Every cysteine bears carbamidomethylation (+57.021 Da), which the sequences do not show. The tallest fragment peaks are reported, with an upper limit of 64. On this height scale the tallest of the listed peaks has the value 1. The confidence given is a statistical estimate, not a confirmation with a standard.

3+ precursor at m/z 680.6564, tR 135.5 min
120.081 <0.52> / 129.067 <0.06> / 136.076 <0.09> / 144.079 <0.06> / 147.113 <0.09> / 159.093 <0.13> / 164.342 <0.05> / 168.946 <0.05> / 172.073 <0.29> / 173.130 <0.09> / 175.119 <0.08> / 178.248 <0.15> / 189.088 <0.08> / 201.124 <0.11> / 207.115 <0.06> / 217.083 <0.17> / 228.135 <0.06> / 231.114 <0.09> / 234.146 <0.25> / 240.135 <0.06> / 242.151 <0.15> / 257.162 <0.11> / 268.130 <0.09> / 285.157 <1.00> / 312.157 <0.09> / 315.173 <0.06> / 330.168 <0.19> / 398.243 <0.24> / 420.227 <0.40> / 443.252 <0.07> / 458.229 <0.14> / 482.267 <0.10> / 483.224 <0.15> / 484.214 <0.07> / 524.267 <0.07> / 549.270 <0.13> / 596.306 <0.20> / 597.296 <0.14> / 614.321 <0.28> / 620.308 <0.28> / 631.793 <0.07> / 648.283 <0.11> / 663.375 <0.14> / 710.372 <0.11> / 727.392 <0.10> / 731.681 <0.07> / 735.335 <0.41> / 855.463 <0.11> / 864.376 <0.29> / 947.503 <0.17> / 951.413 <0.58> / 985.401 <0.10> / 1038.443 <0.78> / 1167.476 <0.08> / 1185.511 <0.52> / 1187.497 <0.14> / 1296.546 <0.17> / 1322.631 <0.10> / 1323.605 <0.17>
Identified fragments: 147.113 y1+ +K, 234.146 y2+ +S, 420.227 y3+ +W, 549.270 y4+ +E, 620.308 y5+ +A, 735.335 y6+ +D, 864.376 y7+ +E, 951.413 y8+ +S, 1038.443 y9+ +S, 1185.511 y10+ +F, 172.073 b2+ +NG, 285.157 b3+ +L, 398.243 b4+ +I, 614.321 b6+ +SE, 855.463 b8+ +IQ, 1296.546 y11-NH3+, 648.283 y11-H2O++, 268.130 b3-NH3+, 596.306 b6-H2O+, 597.296 b6-NH3+, 710.372 b7-NH3+, 144.079 a2+, 257.162 a3+, 173.130 internal IS-CO, 189.088 internal SE-CO, 201.124 internal IS, 217.083 internal SE, 242.151 internal IQ, 312.157 internal ISE-H2O, 330.168 internal ISE, 443.252 internal LISE, 458.229 internal SEIQ, 120.081 imm. F, 159.093 imm. W
Top hit: NGLISEIQFSSEDAEWSK - 0.99
PTMs: none | Molecular formula: C89H134N22O33 | Calculated monoisotopic mass: 2038.9484 Da | Precursor error: -0.5 ppm | Backbone bonds with an ion: 14 of 17 | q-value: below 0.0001 | Protein match: Vitellogenin-5 (vit-5, P06125) | Protein positions: 117-134 | Neutral mass: 2038.947 Da | Order not fixed by the main ion series: N1-G2, S5-E6, I7-Q8

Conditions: The sample is from Caenorhabditis elegans. The sample: material: whole body; genotype: wild type; treatment: Pseudomonas lurida MYb11; time: 12 h post L4 (young adult); medium: peptone-free medium plates. Enzyme used for proteolysis: trypsin. Instrument: Orbitrap Fusion Lumos, HCD.